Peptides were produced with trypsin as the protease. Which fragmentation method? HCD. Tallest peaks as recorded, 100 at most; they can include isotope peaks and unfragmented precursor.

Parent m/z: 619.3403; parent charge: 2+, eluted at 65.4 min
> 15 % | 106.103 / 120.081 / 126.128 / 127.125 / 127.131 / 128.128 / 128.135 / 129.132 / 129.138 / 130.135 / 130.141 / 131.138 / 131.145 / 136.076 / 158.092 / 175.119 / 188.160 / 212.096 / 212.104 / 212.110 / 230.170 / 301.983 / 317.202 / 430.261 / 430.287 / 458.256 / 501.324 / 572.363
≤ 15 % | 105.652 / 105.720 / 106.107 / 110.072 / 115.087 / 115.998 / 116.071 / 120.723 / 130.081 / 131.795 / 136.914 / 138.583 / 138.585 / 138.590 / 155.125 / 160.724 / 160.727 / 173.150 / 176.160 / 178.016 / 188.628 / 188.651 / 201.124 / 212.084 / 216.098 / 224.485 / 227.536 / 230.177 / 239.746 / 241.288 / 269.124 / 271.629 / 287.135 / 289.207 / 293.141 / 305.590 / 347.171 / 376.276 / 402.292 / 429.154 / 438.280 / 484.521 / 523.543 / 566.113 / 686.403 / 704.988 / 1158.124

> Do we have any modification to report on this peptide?
Yes. Mods: a TMT 6/10/11-plex tag on the N-terminus.

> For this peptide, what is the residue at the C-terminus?
R (arginine).

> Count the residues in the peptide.
Residue count: 9.

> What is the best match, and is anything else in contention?
(tmt)-SIAANTFER
Est. probability: 0.98

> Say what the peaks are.
120.081 is F immonium, 126.128 is reporter ion, 127.125 is reporter ion, 127.131 is reporter ion, 128.128 is reporter ion, 128.135 is reporter ion, 129.132 is reporter ion, 129.138 is reporter ion, 130.135 is reporter ion, 130.141 is reporter ion, 131.138 is reporter ion, 131.145 is reporter ion, 158.092 is y1-NH3, 175.119 is y1, 230.170 is intact tag, 287.135 is y2-NH3, 289.207 is a1, 317.202 is b1, 402.292 is a2, 430.287 is b2, 501.324 is b3, 572.363 is b4, 686.403 is b5

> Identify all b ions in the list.
b1, b2, b3, b4 and b5.

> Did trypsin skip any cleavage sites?
Zero missed sites.